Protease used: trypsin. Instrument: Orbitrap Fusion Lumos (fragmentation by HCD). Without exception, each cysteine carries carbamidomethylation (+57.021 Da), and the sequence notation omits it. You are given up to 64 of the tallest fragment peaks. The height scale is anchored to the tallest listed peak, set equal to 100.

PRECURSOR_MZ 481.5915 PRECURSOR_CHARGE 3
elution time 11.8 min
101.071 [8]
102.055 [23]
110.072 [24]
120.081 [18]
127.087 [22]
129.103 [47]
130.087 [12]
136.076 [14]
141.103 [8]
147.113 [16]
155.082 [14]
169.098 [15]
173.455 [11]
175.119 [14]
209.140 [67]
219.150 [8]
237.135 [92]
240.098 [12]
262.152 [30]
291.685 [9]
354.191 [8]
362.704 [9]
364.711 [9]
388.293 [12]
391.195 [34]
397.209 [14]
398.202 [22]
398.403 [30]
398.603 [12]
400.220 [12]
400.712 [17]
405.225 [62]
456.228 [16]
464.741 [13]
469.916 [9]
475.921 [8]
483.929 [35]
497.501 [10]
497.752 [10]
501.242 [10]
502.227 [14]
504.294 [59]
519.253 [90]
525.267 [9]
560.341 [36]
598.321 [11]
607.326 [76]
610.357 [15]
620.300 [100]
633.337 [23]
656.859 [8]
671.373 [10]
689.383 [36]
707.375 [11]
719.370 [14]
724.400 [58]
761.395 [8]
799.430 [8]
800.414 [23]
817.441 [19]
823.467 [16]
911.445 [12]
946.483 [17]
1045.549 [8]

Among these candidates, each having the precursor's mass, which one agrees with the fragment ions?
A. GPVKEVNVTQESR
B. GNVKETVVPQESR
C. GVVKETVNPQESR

The answer is A. The counts of b and y ions that match are 11 for A, 4 for B and 4 for C.

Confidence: high, 99%
Ion assignments:
620.300 y5
519.253 y4
724.400 b7
391.195 y3
262.152 y2
102.055 Imm-E
127.087 a2
823.467 b8
610.357 b6
502.227 y4-NH3
175.119 y1
719.370 y6
155.082 b2
397.209 y10+++
707.375 b7-NH3
501.242 y4-H2O
362.704 b7++
101.071 Imm-Q
475.921 precursor-NH3+++
354.191 b7-NH3++